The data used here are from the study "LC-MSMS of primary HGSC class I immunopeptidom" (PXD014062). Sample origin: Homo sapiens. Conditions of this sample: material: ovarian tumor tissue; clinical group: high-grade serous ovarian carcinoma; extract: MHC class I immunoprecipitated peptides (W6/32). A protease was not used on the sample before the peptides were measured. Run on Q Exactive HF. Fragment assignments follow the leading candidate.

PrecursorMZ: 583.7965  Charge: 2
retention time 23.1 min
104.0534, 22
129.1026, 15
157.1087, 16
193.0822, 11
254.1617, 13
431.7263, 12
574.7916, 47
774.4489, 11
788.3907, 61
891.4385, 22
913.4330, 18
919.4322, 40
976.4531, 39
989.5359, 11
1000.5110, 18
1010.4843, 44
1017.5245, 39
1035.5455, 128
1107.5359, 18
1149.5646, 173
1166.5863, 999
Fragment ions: 913.4330 = y8; 1010.4843 = y9; 254.1617 = b2; 774.4489 = b7; 1000.5110 = b9-NH3; 574.7916 = precursor-H2O^2; 1166.5863 = precursor; 104.0534 = imm M
Peptide call: RPHLGGRNEM
Chance of being right: 90%
Other contenders: nothing close
Modified residues: none
Molecular formula: C47H79N19O14S
Precursor error: +0.8 ppm
Intensity explained: 67%
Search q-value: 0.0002
Species: Homo sapiens
Neutral mass: 1165.578 Da
Stretches of unproven order: H3-R7, N8-M10